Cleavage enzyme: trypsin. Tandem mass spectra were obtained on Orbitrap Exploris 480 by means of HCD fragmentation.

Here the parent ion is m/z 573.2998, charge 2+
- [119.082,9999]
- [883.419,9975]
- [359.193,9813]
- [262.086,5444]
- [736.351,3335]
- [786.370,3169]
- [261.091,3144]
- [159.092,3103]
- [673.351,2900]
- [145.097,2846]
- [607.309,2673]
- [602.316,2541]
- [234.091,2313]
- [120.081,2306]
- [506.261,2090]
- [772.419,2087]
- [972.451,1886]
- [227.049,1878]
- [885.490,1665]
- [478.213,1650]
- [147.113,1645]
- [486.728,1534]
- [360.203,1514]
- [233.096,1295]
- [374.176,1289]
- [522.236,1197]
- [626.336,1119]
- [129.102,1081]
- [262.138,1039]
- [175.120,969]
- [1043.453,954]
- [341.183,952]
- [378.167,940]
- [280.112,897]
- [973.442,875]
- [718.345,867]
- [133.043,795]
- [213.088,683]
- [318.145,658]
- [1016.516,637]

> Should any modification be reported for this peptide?
No, none to report.

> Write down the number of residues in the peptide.
A total of 11 residues.

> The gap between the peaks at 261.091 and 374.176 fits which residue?
That is a gap of 113.085, so it matches leucine or isoleucine (L/I) (residue mass 113.084).

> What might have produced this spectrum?
#1 MELVAPAETGK, probability 99%

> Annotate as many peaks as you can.
b2 = 261.091; y7 = 673.351; y6 = 602.316; y8 = 772.419; y1 = 147.113; a2 = 233.096; b3 = 374.176; y1-H2O = 129.102
Probable second peptide in the scan: TC[Carbamidomethyl]FETFPDK/2 at m/z 572.75, with b2 = 262.086; y2 = 262.138; y3 = 359.193; y4 = 506.261; y5 = 607.309; y6 = 736.351; y7 = 883.419; y8 = 1043.453